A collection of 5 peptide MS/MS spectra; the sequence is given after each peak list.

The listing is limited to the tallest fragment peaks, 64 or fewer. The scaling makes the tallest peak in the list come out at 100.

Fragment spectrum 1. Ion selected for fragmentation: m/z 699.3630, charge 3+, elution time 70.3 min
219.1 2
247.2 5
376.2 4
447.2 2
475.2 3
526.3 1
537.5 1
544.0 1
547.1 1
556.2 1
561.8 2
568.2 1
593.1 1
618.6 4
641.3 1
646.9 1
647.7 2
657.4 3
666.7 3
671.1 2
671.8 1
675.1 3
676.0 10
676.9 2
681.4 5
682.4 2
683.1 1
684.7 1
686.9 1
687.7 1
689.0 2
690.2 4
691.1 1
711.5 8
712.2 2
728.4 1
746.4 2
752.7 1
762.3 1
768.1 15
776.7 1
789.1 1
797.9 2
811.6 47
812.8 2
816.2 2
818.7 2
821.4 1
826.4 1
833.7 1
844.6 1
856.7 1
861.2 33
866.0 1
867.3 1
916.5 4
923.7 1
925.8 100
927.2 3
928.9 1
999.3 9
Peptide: VFEVSLADLQNDEVSFRK (confidence 99%)
Share of listed intensity explained: 75%
Marked peaks: a2+ = 219.1, b2+ = 247.2, b3+ = 376.2, b4+ = 475.2, y10++ = 618.6, y11++ = 676.0, y12++ = 711.5, y13++ = 768.1, y14++ = 811.6, y15++ = 861.2, y16-H2O++ = 916.5, y16++ = 925.8, y17++ = 999.3

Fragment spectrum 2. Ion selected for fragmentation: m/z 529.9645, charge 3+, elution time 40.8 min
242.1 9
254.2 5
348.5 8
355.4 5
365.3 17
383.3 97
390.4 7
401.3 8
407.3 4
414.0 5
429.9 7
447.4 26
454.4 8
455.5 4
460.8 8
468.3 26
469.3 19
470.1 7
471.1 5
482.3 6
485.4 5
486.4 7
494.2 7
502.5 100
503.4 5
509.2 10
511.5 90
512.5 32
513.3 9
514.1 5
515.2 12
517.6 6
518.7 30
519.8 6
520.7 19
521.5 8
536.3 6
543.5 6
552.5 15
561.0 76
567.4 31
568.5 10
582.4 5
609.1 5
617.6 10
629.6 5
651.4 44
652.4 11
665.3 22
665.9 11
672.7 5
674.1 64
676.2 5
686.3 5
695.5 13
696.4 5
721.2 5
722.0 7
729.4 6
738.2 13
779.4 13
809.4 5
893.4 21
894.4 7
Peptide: IKLLVQNQDEM[Oxidation]LK (confidence 99%)
Share of listed intensity explained: 46%
Marked peaks: b2+ = 242.1, b3+ = 355.4, y3+ = 407.3, y7++ = 447.4, b4+ = 468.3, y8++ = 511.5, y4+ = 536.3, y9++ = 561.0, b5+ = 567.4, b5+ isotope = 568.5, y10++ = 617.6, y5+ = 651.4, y5+ isotope = 652.4, y11++ = 674.1, b6+ = 695.5, b6+ isotope = 696.4, y12++ = 738.2, y6+ = 779.4, y7+ = 893.4, y7+ isotope = 894.4

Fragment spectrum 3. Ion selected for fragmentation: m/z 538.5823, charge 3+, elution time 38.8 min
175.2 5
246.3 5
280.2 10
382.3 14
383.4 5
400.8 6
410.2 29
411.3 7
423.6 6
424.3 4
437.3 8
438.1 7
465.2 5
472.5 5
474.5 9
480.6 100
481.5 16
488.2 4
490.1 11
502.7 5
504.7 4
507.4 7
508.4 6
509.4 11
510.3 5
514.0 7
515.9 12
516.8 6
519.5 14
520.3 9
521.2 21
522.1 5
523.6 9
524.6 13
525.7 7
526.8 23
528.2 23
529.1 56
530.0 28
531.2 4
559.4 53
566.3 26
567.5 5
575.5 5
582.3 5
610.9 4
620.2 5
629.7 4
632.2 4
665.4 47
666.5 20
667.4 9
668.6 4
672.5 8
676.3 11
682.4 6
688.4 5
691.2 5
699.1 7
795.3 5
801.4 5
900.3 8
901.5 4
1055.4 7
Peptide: VYMATTQMEPTDAR (confidence 99%)
Share of listed intensity explained: 30%
Marked peaks: y1+ = 175.2, y5++ = 280.2, y7++ = 410.2, a4+ = 437.3, b4+ = 465.2, y8++ = 474.5, y9-H2O++ = 515.9, b9-H2O++ = 519.5, y9++ = 524.6, b9++ = 528.2, y5+ = 559.4, b5+ = 566.3, b5+ isotope = 567.5, y10++ = 575.5, y11++ = 610.9, y6+ = 688.4, b7+ = 795.3, b9+ = 1055.4

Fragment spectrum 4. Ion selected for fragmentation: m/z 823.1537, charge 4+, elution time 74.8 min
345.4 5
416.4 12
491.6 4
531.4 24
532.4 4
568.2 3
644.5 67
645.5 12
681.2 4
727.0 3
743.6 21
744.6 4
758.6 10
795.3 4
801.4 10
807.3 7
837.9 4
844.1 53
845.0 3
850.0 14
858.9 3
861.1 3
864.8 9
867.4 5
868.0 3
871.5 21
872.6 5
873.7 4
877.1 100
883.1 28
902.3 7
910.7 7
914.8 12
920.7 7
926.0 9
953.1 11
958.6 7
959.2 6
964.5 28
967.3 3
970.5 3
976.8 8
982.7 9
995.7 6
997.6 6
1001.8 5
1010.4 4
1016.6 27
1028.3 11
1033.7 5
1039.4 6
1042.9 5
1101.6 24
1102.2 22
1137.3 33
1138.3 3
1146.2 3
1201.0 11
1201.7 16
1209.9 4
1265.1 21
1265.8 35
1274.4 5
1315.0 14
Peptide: ENGVDAIHPGYGFLSERDDFAQQVLDAGIR (confidence 99%)
Share of listed intensity explained: 56%
Marked peaks: y3+ = 345.4, y4+ = 416.4, y5+ = 531.4, y5+ isotope = 532.4, y6+ = 644.5, y6+ isotope = 645.5, y7+ = 743.6, y7+ isotope = 744.6, b16++ = 844.1, b23+++ = 850.0, y23+++ = 864.8, y8+ = 871.5, y8+ isotope = 872.6, b24+++ = 883.1, y16++ = 910.7, y25+++ = 926.0, y26+++ = 964.5, y17++ = 967.3, b18-H2O++ = 970.5, b27+++ or y9-NH3+ = 982.7, y28+++ = 1016.6, b19-H2O++ = 1028.3, b20-H2O++ = 1101.6, b21-H2O++ = 1137.3, b21++ = 1146.2, b23-H2O++ = 1265.1, b23++ = 1274.4

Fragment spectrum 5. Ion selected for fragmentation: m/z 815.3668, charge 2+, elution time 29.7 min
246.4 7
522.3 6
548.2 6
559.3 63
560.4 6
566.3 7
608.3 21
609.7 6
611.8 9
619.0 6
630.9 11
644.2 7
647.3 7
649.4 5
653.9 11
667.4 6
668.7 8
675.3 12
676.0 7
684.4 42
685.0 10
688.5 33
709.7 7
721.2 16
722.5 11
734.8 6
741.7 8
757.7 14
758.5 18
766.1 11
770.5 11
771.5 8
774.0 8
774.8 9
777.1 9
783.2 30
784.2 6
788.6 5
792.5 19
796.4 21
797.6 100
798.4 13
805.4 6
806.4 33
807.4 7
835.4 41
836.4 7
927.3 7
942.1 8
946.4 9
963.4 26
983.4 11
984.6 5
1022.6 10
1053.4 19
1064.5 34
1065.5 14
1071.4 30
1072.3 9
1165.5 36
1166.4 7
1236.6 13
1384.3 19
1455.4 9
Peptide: VYMATTQM[Oxidation]EPTDAR (confidence 99%)
Share of listed intensity explained: 49%
Marked peaks: y2+ = 246.4, b5-H2O+ = 548.2, y5+ = 559.3, y5+ isotope = 560.4, b5+ = 566.3, y11++ = 619.0, b6-H2O+ = 649.4, b6+ = 667.4, y12-H2O++ = 675.3, y12++ = 684.4, y6+ = 688.5, y13++ = 766.1, precursor-H2O++ = 806.4, y7+ = 835.4, y7+ isotope = 836.4, y8-NH3+ = 946.4, y8+ = 963.4, b9-H2O+ = 1053.4, y9+ = 1064.5, y9+ isotope = 1065.5, b9+ = 1071.4, b9+ isotope = 1072.3, y10+ = 1165.5, y10+ isotope = 1166.4, y11+ = 1236.6

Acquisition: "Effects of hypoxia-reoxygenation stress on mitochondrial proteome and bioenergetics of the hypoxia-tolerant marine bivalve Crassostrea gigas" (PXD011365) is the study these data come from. Organism of origin: Magallana gigas. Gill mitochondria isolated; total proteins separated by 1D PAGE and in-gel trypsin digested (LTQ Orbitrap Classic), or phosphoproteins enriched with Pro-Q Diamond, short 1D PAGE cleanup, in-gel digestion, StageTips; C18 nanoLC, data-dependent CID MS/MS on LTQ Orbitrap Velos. For digestion, trypsin was used. These are CID spectra. Fragments were measured at unit resolution, so match them within 0.5 m/z.